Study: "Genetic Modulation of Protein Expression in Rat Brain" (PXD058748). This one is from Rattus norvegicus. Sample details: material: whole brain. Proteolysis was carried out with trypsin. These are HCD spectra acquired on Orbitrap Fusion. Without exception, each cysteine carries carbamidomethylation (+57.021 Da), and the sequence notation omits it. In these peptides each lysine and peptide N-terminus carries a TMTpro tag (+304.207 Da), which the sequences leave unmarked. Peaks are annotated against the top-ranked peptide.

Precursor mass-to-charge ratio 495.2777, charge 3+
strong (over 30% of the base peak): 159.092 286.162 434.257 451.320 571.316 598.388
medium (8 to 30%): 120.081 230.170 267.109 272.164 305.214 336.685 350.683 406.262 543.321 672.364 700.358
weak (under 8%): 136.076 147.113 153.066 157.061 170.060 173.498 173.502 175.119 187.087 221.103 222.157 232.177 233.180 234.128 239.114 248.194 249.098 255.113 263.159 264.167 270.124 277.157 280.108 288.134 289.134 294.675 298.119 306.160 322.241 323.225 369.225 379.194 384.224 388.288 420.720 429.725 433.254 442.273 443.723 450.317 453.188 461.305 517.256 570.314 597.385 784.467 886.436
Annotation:
434.26 b1+
286.16 b2++
451.32 y1+
598.39 y2+
571.32 b2+
543.32 a2+
305.21 tag ion
406.26 a1+
120.08 imm. F
443.72 b5++
453.19 HNSN internal
277.16 b2-H2O++
517.26 b6++
886.44 b5+
Peptide call: EHNSNFK
Confidence: 70%
Observed mass: 1482.811 Da